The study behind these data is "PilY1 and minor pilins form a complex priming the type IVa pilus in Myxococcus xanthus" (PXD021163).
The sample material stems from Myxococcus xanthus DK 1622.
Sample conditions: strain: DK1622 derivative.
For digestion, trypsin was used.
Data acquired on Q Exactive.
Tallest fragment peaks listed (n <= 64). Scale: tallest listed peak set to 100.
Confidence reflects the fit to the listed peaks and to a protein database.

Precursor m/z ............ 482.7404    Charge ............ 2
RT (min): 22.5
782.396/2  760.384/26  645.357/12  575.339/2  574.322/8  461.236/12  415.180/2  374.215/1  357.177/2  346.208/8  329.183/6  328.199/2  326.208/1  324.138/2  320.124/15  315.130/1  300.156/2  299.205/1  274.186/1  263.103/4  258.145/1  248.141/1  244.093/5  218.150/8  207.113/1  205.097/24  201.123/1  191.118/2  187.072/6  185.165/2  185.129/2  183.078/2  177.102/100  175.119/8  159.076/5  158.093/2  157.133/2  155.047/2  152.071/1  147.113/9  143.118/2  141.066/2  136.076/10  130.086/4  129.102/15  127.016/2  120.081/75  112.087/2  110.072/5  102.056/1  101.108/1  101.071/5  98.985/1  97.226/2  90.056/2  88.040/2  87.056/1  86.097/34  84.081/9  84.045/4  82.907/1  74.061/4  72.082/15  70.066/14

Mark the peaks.
84.045  imm. Q-NH3
84.081  imm. K-NH3
86.097  imm. L/I
88.040  imm. D
101.071  imm. Q
101.108  imm. K
120.081  imm. F
129.102  y1-H2O
130.086  y1-NH3
147.113  y1
157.133  int(AL-CO)
159.076  int(DA-CO)
177.102  a2
185.129  int(AL)
187.072  int(DA)
201.123  y2-NH3
205.097  b2
218.150  y2
244.093  int(DQ)
263.103  int(FD)
300.156  int(DAL)
315.130  int(DQA)
320.124  b3
328.199  y3-H2O
329.183  y3-NH3
346.208  y3
357.177  int(LDQ)
415.180  int(DALD)
461.236  y4
574.322  y5
645.357  y6
760.384  y7

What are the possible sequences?
GFDALDQAK (99%)